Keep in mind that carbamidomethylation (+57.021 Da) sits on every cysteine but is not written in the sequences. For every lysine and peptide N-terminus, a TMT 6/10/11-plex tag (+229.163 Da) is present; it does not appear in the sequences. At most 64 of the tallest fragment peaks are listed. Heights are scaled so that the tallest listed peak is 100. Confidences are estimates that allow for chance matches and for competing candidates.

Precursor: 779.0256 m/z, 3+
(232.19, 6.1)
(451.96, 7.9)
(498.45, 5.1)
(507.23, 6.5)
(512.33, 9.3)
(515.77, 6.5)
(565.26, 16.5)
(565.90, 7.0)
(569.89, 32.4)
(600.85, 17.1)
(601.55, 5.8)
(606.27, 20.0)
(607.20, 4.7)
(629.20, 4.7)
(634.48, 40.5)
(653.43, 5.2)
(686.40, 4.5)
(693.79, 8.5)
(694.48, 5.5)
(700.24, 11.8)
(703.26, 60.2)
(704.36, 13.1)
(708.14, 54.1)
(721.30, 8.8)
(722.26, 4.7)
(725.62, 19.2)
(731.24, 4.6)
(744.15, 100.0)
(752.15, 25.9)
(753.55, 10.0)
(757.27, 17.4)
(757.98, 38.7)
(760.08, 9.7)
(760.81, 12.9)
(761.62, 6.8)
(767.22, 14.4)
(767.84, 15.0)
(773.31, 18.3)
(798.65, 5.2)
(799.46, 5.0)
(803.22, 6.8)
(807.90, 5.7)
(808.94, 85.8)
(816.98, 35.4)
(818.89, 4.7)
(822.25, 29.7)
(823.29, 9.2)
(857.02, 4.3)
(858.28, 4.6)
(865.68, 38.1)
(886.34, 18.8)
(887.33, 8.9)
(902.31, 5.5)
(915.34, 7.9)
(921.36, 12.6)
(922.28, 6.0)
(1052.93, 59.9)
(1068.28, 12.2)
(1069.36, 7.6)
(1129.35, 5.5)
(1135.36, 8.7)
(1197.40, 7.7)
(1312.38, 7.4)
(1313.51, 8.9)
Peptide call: TNSPAWHDEFVTDVCN(+0.98)GR
P(correct): 99%
PTMs: deamidation on N16
Calculated monoisotopic mass: 2334.0538 Da
Error: +0.5 ppm
Explained intensity: 53%
Backbone bonds with an ion: 13 of 17
Organism: Mus musculus
Observed mass: 2334.055 Da
Order not fixed by the main ion series: T1-S3, C15-N16, G17-R18
Marked peaks: 232.19 -> y2+ | 507.23 -> y4+ | 512.33 -> b7++ | 569.89 -> b8++ or y14+++ | 606.27 -> y5+ | 607.20 -> y5+ M+1 | 629.20 -> b4+ | 634.48 -> b9++ | 700.24 -> b5+ | 703.26 -> y6-H2O+ | 704.36 -> y6-H2O+ M+1 | 708.14 -> b10++ | 721.30 -> y6+ | 722.26 -> y6+ M+1 | 725.62 -> y12++ | 757.27 -> b11++ | 773.31 -> precursor-H2O+++ | 807.90 -> b12++ | 822.25 -> y7+ | 823.29 -> y7+ M+1 | 865.68 -> b13++ | 886.34 -> b6+ | 887.33 -> b6+ M+1 | 902.31 -> y15++ | 915.34 -> b14++ | 921.36 -> y8+ | 922.28 -> y8+ M+1 | 1052.93 -> b16++ | 1068.28 -> y9+ | 1069.36 -> y9+ M+1 | 1197.40 -> y10+ | 1312.38 -> y11+

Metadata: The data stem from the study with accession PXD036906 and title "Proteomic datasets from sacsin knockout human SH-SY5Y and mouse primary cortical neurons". organism=Mus musculus. Protease used: trypsin. Precursors were fragmented using CID. Low-resolution MS/MS; allow 0.5 m/z on fragment masses.